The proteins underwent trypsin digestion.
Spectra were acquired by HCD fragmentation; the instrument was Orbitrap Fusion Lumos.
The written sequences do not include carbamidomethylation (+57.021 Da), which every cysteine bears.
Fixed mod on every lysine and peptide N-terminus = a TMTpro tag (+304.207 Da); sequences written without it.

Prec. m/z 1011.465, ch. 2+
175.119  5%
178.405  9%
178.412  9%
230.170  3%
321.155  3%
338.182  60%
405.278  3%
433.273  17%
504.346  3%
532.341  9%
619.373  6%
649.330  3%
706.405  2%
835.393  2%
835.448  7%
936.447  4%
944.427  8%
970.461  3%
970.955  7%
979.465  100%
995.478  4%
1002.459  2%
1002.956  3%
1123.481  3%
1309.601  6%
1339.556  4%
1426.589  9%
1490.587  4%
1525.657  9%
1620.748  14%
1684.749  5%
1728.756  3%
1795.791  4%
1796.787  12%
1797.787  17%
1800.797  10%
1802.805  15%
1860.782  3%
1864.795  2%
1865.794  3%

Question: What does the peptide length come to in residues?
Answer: 14 residues.

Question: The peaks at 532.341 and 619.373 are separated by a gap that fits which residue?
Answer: A gap of 87.032 fits serine (S), residue mass 87.032.

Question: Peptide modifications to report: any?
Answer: Yes, specifically oxidation on M10.

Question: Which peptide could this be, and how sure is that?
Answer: QVSSECQGEM[Oxidation]LDYR - confident

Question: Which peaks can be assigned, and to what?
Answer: 175.12 [y1] | 321.16 [y2-NH3] | 338.18 [y2] | 405.28 [a1] | 433.27 [b1] | 504.35 [a2] | 532.34 [b2] | 619.37 [b3] | 649.33 [y5-CH4SO] | 706.41 [b4] | 835.39 [y7-CH4SO] | 835.45 [b5] | 979.47 [parent-CH4SO^2] | 995.48 [b6] | 1002.46 [parent-H2O^2] | 1002.96 [parent-NH3^2] | 1123.48 [y9-CH4SO] | 1309.60 [b9] | 1339.56 [y11-CH4SO] | 1426.59 [y12-CH4SO] | 1490.59 [y12] | 1525.66 [y13-CH4SO] | 1620.75 [b12-CH4SO] | 1684.75 [b12]

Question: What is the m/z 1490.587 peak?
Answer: The m/z 1490.587 peak is y12, meaning the last 12 residues (SSECQGEMLDYR), charge 1+.